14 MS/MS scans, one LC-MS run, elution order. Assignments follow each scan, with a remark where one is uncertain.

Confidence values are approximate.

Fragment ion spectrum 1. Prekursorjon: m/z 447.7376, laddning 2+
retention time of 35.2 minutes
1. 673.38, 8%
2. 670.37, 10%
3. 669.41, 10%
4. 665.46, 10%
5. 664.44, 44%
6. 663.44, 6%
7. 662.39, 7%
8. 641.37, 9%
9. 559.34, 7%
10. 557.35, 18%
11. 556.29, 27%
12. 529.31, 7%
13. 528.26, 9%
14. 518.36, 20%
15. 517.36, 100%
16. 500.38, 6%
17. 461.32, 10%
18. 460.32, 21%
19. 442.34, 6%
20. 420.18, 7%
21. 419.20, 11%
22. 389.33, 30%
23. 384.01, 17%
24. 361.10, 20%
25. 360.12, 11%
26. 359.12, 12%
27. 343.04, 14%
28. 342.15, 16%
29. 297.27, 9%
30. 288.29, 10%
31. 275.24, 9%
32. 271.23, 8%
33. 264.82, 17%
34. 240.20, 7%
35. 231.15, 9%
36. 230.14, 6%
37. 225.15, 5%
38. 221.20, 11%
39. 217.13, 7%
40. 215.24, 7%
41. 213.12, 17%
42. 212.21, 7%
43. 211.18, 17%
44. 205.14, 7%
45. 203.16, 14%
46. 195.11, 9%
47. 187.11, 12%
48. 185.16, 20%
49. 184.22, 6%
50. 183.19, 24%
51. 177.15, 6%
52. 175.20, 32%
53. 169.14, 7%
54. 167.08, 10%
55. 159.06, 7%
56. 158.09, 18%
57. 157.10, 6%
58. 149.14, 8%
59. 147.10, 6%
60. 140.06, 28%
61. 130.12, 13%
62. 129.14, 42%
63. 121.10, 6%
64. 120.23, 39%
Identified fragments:
y1 +R	175.20
y2 +L	288.29
y3 +T	389.33
y4 +A	460.32
y5 +G	517.36
y6 +F	664.44
b2 +ET	231.15
y1-H2O	157.10
y2-NH3	271.23
y4-H2O	442.34
y5-NH3	500.38
b2-H2O	213.12
a2	203.16
imm. F	120.23
y5 M+1	518.36
y6 M+1	665.46
Best hit: ETFGATLR (prob. 0.99)
Monoisotopic mass: 893.4607 Da
Backbone bonds with an ion: 6 of 7
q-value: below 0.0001
Protein's organism: Mycolicibacterium smegmatis

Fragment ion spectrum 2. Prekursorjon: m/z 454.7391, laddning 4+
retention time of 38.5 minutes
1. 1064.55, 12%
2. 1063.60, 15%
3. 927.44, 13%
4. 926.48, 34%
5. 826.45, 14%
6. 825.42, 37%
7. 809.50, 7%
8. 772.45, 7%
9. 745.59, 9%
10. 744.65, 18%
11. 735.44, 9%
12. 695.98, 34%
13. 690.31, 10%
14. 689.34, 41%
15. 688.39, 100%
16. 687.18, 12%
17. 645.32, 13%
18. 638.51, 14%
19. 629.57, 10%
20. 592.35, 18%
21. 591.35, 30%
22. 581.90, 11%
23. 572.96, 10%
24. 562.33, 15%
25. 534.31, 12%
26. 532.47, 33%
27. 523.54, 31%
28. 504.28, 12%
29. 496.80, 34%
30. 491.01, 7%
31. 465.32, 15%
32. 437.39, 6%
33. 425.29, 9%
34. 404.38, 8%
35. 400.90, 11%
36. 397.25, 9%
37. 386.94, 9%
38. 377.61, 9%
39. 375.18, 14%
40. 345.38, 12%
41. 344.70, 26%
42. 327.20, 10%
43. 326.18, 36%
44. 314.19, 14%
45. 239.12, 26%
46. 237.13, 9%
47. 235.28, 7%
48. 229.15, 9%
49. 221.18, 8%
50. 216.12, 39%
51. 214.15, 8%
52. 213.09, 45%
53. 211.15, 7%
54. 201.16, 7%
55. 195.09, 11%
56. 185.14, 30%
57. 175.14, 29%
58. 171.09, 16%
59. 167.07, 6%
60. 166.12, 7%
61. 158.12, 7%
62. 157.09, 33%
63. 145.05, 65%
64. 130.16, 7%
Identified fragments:
y1 +R	175.14
y3 +TV	375.18
y4 +E	504.28
y5 +S	591.35
y6 +P	688.39
y6 2+	344.70
y7 +H	825.42
y8 +T	926.48
y9 +H	1063.60
y9 2+	532.47
y10 2+ +V	581.90
y11 2+ +L	638.51
y12 2+ +D	695.98
y13 2+ +P	744.65
y14 3+ +L	534.31
b2 +SG	145.05
b3 +A	216.12
y1-H2O	157.09
y10-H2O 2+	572.96
b8-H2O or y13-H2O 2+	735.44
y6 M+1	689.34
y7 M+1	826.45
y8 M+1	927.44
y9 M+1	1064.55
Best hit: SGALPDLVHTHPSETVR (prob. 0.99)
Monoisotopic mass: 1814.9275 Da
Backbone bonds with an ion: 14 of 16
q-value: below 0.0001
Protein's organism: Mycolicibacterium smegmatis

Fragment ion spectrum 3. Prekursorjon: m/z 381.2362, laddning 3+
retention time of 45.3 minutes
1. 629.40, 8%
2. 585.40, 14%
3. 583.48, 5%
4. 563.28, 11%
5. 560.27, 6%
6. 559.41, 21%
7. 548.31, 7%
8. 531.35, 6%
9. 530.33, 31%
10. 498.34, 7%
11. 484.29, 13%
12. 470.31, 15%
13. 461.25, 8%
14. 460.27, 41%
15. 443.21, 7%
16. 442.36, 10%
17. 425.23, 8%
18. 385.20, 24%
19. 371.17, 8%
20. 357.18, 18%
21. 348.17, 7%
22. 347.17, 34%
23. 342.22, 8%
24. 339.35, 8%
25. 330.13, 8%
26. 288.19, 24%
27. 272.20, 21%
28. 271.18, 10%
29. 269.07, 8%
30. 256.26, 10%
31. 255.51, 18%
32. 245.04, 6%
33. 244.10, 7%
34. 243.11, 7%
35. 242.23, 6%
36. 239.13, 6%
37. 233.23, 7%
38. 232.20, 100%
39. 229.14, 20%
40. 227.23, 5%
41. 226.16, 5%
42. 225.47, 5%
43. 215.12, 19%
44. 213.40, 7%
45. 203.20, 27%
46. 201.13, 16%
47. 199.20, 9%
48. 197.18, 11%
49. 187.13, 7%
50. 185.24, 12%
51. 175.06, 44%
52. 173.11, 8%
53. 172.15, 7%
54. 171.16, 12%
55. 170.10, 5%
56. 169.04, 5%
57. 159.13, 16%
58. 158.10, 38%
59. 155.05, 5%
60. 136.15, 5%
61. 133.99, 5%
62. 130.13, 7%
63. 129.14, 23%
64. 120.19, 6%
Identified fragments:
y1 +R	175.06
y2 +G	232.20
y3 +D	347.17
y4 +I	460.27
y5 +V	559.41
b2 +IK	242.23
b3 +D	357.18
b4 +L	470.31
b5 +I	583.48
b6 2+ +V	342.22
b9 2+ +IDG	484.29
y1-NH3	158.10
y2-NH3	215.12
y3-NH3	330.13
y4 M+1	461.25
y5 M+1	560.27
Best hit: IKDLIVIDGR (prob. 0.99)
Monoisotopic mass: 1140.6867 Da
Backbone bonds with an ion: 8 of 9
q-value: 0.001

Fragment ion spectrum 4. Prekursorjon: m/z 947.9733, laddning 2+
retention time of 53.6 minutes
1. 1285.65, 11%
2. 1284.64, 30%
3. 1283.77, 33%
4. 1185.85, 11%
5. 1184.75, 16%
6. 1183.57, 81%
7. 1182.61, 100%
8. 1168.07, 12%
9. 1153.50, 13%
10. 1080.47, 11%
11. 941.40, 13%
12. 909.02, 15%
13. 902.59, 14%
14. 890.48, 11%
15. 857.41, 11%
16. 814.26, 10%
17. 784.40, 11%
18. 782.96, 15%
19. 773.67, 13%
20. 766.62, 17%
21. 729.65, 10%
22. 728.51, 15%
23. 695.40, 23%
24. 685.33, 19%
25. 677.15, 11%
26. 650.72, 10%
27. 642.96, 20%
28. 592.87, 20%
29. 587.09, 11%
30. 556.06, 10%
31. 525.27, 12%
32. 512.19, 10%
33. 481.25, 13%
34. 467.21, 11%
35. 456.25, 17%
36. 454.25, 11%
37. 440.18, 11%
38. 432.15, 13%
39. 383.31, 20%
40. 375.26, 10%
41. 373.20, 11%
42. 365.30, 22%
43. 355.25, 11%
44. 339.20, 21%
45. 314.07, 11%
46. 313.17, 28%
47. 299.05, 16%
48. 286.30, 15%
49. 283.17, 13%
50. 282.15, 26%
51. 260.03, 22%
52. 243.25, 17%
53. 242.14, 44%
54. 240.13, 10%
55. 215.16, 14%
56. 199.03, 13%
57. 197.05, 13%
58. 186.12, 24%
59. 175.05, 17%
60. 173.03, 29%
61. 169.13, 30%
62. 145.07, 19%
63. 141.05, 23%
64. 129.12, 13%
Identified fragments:
y1 +R	175.05
y3 +EY	467.21
y10	1182.61
y11 +T	1283.77
y14 2+ +PAL	782.96
b2 +TA	173.03
b3 +S	260.03
b3-H2O	242.14
b4-H2O	313.17
b6-H2O	481.25
a2	145.07
a8	685.33
y5 or b8-H2O	695.40
y10 M+1	1183.57
y11 M+1	1284.64
Best hit: TASAPALTPSTTTVEEYR (prob. 0.90)
Monoisotopic mass: 1893.9320 Da
Backbone bonds with an ion: 7 of 17
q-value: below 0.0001
Protein's organism: Mycolicibacterium smegmatis

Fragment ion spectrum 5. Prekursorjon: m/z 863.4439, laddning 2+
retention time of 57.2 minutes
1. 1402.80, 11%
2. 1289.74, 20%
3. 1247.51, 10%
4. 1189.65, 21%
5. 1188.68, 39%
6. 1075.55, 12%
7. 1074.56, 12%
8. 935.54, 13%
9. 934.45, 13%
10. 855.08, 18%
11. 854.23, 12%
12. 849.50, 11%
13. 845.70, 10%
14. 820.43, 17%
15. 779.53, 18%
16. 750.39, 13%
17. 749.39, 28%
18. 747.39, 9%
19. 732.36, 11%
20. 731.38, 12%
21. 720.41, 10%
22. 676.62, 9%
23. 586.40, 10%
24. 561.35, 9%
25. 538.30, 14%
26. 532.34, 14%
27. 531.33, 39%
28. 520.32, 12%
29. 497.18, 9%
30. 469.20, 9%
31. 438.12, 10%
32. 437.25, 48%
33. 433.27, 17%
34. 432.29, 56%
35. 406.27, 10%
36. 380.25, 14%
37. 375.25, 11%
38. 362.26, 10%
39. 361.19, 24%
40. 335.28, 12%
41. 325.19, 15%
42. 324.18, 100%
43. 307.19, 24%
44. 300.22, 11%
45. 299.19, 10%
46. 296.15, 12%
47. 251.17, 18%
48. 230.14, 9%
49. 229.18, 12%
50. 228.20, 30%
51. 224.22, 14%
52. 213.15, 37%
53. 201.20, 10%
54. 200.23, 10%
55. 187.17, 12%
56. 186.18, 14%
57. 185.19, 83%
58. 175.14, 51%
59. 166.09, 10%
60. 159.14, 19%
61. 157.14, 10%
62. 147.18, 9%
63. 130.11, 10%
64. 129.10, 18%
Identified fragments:
y1 +K	147.18
y3 +ST	335.28
y4 +A	406.27
y7 +SNL	720.41
y8 +E	849.50
y11 +PLE	1188.68
y12 +T	1289.74
y13 +L	1402.80
b2 +WH	324.18
b3 +L	437.25
b4 +T	538.30
y1-H2O	129.10
y10-NH3	1074.56
b4-H2O	520.32
a2	296.15
b3 M+1	438.12
y11 M+1	1189.65
Best hit: WHLTPLEESNLASTK (prob. 0.99)
Monoisotopic mass: 1724.8733 Da
Backbone bonds with an ion: 8 of 14
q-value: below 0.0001

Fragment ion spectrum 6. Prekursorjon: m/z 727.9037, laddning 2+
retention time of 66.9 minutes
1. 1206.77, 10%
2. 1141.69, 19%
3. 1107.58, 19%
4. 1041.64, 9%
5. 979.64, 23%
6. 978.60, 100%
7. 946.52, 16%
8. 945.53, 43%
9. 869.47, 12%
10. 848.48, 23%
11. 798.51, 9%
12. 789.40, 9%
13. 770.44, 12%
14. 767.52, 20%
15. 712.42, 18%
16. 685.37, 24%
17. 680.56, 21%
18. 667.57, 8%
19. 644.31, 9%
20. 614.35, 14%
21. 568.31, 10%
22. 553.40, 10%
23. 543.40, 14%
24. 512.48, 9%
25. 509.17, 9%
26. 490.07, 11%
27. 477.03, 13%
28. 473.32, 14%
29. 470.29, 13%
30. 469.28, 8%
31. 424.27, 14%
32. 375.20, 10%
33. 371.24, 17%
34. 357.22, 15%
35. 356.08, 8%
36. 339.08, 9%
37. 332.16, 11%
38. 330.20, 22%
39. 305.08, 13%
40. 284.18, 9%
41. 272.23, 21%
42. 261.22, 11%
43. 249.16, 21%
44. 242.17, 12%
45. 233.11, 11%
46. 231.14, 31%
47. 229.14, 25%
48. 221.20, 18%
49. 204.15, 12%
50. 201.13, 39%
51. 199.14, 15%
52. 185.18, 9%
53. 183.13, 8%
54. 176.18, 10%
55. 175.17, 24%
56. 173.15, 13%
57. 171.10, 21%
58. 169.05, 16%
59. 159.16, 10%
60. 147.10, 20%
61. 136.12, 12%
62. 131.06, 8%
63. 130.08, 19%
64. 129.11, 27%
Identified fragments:
y1 +R	175.17
y2 +P	272.23
y3 +V	371.24
y4 +V	470.29
y6 +PI	680.56
y7 +S	767.52
y9 +PN	978.60
y9 2+	490.07
y10 +E	1107.58
y11 +V	1206.77
b2 +FT	249.16
b2-H2O	231.14
b3-H2O	330.20
a2	221.20
y9 M+1	979.64
Best hit: FTVEPNSPIVVPR (prob. 0.99)
Monoisotopic mass: 1453.7929 Da
Backbone bonds with an ion: 9 of 12
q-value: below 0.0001
Protein's organism: Mycolicibacterium smegmatis

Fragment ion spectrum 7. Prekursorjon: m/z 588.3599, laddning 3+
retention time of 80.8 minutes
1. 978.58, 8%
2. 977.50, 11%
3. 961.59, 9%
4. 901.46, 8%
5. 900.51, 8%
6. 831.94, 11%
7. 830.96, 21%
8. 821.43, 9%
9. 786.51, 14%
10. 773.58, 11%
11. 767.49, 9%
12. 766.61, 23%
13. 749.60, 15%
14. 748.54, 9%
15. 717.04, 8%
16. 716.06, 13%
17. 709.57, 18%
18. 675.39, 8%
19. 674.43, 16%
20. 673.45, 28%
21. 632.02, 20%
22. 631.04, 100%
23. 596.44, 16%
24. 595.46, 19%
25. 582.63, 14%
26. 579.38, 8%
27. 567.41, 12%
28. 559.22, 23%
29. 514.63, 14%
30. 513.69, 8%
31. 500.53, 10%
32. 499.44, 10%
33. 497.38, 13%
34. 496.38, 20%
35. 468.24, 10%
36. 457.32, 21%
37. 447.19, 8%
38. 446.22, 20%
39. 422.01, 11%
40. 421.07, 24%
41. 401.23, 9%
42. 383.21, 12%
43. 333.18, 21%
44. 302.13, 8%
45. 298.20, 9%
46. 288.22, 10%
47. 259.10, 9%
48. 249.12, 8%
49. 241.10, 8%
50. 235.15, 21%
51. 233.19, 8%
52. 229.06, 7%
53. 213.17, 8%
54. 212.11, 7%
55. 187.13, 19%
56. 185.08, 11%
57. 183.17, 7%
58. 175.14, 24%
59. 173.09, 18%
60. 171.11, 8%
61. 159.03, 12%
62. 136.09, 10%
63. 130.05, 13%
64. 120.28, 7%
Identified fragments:
y1 +R	175.14
y3 +GT	333.18
y4 +L	446.22
y6 +NL	673.45
y7 +L	786.51
y8 +N	900.51
y9 2+ +P	499.44
b3 +RLL	383.21
b4 +L	496.38
b5 +V	595.46
b5 2+	298.20
b6 +N	709.57
b7 +G	766.61
b13 2+	716.06
b7-H2O	748.54
a5	567.41
prec-H2O 3+	582.63
y4 M+1	447.19
y6 M+1	674.43
b7 M+1	767.49
Best hit: RLLLVNGPNLNLLGTR (prob. 0.99)
Monoisotopic mass: 1762.0577 Da
Backbone bonds with an ion: 11 of 15
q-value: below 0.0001
Protein's organism: Mycolicibacterium smegmatis

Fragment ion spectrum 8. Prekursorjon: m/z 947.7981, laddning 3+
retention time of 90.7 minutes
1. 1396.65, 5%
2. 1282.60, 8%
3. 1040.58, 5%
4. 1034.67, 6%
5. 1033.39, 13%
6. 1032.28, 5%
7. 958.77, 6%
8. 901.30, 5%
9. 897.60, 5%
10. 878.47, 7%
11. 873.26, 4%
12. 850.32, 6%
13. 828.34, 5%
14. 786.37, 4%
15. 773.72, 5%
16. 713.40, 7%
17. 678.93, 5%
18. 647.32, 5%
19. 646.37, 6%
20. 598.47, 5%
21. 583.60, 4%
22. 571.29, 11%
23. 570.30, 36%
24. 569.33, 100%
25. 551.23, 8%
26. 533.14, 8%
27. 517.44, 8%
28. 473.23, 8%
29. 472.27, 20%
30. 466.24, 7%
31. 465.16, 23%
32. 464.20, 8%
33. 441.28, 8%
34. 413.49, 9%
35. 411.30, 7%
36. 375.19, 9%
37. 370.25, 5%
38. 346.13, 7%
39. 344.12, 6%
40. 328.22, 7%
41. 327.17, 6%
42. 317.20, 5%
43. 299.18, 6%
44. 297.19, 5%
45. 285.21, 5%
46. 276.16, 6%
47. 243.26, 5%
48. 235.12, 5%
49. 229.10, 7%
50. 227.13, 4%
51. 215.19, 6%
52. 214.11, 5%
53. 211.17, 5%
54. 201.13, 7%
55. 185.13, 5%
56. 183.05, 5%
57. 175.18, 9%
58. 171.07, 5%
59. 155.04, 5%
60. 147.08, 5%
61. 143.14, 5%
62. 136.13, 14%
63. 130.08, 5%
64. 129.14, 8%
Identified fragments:
y1 +K	147.08
y3 +PM	375.19
y4 +P	472.27
y5 +P	569.33
y5 2+	285.21
y9	1033.39
y12 +SYL	1396.65
y17 2+	897.60
b3 +TSQ	317.20
b4 +M[+15.9949]	464.20
b5 +S	551.23
b8 +IVD	878.47
b25 2+	1282.60
y1-H2O	129.14
b2-H2O	171.07
b3-H2O	299.18
b5-H2O	533.14
imm. Y	136.13
y4 M+1	473.23
y5 M+1	570.30
Best hit: TSQM[+15.9949]SIVDLGGGLGISYLPHDDPPPMK (prob. 0.90)
Monoisotopic mass: 2840.3725 Da
Backbone bonds with an ion: 12 of 26
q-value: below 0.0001
Protein's organism: Mycolicibacterium smegmatis

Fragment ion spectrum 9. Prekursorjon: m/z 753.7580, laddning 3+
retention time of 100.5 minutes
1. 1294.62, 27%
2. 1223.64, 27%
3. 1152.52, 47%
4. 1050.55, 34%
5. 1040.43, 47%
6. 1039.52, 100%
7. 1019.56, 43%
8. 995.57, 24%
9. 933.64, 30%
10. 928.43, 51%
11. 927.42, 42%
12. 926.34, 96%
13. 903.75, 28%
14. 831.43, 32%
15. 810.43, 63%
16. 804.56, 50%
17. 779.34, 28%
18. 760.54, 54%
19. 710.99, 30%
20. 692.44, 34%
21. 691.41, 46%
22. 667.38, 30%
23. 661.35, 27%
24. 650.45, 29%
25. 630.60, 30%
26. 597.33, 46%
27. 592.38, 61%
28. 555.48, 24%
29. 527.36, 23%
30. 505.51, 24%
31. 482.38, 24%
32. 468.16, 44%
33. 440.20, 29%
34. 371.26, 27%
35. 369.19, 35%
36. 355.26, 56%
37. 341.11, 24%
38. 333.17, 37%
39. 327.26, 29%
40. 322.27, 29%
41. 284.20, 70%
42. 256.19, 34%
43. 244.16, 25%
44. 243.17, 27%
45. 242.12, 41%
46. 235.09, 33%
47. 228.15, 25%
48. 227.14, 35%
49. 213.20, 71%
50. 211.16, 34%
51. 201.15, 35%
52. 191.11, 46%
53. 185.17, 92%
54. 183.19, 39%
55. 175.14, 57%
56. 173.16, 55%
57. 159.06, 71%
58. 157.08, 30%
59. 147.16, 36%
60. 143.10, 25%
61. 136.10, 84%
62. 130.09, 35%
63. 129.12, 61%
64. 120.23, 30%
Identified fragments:
y1 +K	147.16
y2 +W	333.17
y4 +TA	505.51
y5 +S	592.38
y6 +V	691.41
y7 +L	804.56
y9 +SQ	1019.56
y12 2+ +LTV	667.38
b2 +LK	242.12
b3 +E	371.26
b5 +LI	597.33
b18 2+	928.43
y1-H2O	129.12
b6-H2O	650.45
b12-NH3	1223.64
imm. W	159.06
Best hit: LKELIADSGLTVSQLVSTAWK (prob. 0.99)
Monoisotopic mass: 2258.2522 Da
Backbone bonds with an ion: 12 of 20
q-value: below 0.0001
Protein's organism: Mycolicibacterium smegmatis

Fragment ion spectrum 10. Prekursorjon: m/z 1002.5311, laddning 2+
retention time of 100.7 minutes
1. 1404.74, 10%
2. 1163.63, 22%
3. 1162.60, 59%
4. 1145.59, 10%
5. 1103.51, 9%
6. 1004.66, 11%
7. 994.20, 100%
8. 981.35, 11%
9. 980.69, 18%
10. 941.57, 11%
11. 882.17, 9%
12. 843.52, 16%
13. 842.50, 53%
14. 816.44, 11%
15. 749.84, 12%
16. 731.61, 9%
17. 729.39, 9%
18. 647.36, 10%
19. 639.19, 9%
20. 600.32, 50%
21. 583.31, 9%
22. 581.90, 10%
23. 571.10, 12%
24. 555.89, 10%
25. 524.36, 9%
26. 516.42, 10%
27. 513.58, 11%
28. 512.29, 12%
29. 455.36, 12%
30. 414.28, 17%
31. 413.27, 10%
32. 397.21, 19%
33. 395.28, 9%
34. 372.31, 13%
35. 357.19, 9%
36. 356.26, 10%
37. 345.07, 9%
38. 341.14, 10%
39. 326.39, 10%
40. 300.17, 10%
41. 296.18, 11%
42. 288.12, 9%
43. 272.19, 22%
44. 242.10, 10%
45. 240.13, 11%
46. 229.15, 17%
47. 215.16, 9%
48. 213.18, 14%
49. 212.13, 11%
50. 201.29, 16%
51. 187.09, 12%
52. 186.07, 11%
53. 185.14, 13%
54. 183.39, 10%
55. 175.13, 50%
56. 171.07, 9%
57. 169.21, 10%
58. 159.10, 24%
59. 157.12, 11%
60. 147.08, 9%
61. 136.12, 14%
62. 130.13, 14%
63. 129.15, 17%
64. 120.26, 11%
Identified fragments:
y1 +R	175.13
y4 +PAA	414.28
y5 +W	600.32
y6 +E	729.39
y7 +I	842.50
y14 2+	816.44
b2 +RD	272.19
b10	1162.60
b12 +IE	1404.74
y1-H2O	157.12
y2-NH3	229.15
y3-NH3	300.17
y4-NH3	397.21
b3-NH3	356.26
b10-NH3	1145.59
a1	129.15
y5-NH3 or y10-H2O 2+	583.31
imm. Y	136.12
imm. W	159.10
y7 M+1	843.52
b10 M+1	1163.63
Best hit: RDTVVYSILDIEWPAAR (prob. 0.99)
Monoisotopic mass: 2003.0476 Da
Backbone bonds with an ion: 7 of 16
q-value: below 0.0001

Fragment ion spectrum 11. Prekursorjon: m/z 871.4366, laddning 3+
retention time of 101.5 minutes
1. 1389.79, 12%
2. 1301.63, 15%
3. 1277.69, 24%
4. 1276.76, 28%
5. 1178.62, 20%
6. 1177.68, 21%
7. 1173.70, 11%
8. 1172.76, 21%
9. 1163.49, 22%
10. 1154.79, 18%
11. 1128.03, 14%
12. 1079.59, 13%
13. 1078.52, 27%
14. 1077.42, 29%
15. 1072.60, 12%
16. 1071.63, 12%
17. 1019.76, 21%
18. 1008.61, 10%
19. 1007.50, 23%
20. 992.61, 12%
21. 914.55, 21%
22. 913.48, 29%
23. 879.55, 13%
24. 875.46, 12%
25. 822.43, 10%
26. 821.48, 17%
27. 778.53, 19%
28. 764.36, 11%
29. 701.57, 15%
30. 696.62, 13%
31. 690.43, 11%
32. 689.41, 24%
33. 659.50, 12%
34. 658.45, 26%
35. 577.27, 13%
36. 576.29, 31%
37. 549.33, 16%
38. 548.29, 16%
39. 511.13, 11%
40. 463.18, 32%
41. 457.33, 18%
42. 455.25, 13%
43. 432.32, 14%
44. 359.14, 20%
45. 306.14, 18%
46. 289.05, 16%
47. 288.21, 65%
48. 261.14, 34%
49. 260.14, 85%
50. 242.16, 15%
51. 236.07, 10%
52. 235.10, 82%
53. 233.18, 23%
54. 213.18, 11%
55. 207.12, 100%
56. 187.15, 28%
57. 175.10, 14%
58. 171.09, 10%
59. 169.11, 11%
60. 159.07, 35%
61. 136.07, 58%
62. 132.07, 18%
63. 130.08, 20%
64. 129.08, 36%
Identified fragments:
y6	701.57
y8 +PD	913.48
y8 2+	457.33
y10 +GT	1071.63
y11 +T	1172.76
y12 +E	1301.63
b2 +AY	235.10
b3 +A	306.14
b19 2+	1077.42
y1-H2O	129.08
b3-H2O	288.21
b5-H2O	548.29
a2	207.12
imm. Y	136.07
imm. W	159.07
y8 M+1	914.55
y11 M+1	1173.70
Best hit: AYAPYSDLIWMETGTPDLELAKK (prob. 0.90)
Monoisotopic mass: 2611.2880 Da
Backbone bonds with an ion: 8 of 22
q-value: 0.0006
Protein's organism: Mycolicibacterium smegmatis

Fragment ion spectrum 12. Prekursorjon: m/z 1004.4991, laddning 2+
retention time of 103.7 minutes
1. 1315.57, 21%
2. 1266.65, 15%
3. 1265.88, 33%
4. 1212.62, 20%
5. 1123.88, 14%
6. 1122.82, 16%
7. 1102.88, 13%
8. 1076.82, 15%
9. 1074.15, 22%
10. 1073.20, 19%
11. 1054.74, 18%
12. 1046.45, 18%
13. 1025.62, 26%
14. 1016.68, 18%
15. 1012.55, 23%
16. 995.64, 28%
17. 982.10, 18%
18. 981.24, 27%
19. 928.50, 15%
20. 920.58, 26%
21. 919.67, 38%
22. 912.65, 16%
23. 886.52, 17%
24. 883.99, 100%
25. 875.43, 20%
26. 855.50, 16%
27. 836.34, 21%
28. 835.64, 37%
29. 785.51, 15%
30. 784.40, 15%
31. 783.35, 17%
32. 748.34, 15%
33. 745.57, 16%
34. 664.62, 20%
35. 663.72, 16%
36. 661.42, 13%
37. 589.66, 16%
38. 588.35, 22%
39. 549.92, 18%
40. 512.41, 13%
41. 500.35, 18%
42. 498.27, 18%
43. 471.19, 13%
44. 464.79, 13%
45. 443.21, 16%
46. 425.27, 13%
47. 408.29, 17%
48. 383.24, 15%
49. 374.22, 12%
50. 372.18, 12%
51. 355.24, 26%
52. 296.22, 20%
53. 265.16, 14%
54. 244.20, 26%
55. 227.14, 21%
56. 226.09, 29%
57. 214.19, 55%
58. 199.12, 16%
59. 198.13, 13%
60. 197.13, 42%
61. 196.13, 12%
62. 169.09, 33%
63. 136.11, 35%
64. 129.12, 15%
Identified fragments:
y4	498.27
y7 +DEI	855.50
y10 +DEL	1212.62
y14 2+	835.64
y15 2+ +P	883.99
y1-H2O	129.12
a2	214.19
prec-H2O 2+	995.64
Best hit: QIPQESIDELDEIGFFK (prob. 0.90)
Monoisotopic mass: 2006.9837 Da
Backbone bonds with an ion: 5 of 16
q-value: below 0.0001
Protein's organism: Mycolicibacterium smegmatis

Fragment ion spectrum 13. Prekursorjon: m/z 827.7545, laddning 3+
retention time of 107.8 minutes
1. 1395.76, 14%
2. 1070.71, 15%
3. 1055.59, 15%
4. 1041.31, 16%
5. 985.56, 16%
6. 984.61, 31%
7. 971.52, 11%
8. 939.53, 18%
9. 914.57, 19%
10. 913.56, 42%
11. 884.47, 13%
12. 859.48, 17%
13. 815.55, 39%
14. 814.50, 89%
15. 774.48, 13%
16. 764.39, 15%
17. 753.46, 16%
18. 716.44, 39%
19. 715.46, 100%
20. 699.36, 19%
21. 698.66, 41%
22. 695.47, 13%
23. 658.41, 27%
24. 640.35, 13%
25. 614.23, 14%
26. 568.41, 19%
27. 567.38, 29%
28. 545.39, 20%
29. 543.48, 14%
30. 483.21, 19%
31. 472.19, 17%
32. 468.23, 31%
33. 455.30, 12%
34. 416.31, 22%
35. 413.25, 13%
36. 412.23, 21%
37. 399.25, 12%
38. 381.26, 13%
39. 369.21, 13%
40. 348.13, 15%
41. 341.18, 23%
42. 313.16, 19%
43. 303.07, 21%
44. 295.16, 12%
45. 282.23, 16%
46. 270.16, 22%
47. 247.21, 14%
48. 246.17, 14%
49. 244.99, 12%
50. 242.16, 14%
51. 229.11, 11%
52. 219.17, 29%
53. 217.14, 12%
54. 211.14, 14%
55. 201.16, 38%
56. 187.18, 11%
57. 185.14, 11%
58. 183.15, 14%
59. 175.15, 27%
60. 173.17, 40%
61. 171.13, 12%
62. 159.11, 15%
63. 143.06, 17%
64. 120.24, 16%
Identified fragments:
y1 +R	175.15
y3 +PP	369.21
y3 2+	185.14
y12 2+	698.66
y18 2+	1041.31
b2 +RL	270.16
b3 2+ +M	201.16
b4 +A	472.19
b4-NH3	455.30
a2	242.16
b9 2+ or b5	543.48
imm. F	120.24
Best hit: RLMAAEQERMLLEGFEAHPPR (prob. 0.55)

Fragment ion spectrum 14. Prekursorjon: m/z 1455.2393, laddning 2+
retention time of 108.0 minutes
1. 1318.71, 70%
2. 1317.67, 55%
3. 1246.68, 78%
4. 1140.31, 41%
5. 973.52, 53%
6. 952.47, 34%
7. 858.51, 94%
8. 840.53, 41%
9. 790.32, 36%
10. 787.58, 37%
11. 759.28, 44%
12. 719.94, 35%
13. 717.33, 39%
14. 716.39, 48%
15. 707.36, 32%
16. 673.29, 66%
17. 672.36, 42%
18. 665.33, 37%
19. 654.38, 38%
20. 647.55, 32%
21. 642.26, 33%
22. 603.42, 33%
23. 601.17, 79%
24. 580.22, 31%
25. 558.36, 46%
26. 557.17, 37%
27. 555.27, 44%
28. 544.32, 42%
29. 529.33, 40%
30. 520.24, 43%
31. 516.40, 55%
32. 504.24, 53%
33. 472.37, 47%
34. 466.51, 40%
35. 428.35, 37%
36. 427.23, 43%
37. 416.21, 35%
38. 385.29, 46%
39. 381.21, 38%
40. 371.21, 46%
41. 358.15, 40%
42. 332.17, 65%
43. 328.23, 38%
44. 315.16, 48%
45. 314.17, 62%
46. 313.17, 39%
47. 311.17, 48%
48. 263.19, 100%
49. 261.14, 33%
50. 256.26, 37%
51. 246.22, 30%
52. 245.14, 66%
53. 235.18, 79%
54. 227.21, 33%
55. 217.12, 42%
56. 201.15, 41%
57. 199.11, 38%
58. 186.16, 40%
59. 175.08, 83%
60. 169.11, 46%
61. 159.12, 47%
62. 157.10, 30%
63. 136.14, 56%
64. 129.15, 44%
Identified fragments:
y1 +R	175.08
y2 +A	246.22
y4 +LL	472.37
y6 +DE	716.39
y8 +AA	858.51
y9 +D	973.52
y11 +C[+57.0215]L	1246.68
y12 +A	1317.67
b2 +VY	263.19
b9	952.47
y1-H2O	157.10
b2-H2O	245.14
a2	235.18
imm. Y	136.14
Best hit: VYVPFSATSVSQAAAIAC[+57.0215]LDAADELLAR (prob. 0.90)
Monoisotopic mass: 2908.4641 Da
Backbone bonds with an ion: 10 of 27
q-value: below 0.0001
Protein's organism: Mycolicibacterium smegmatis

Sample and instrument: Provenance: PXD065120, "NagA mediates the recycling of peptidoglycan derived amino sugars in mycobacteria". Organism(s): Mycolicibacterium smegmatis. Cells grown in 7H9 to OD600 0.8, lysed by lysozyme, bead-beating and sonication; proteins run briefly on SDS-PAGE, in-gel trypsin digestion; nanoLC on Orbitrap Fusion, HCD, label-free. Recorded for this sample: material: whole cells; medium: Middlebrook 7H9; time: mid-exponential phase (OD600 0.8); genotype: wild type. The sample was digested using trypsin. The instrument was Orbitrap Fusion. Fragment masses are of low resolution, good to about 0.5 m/z.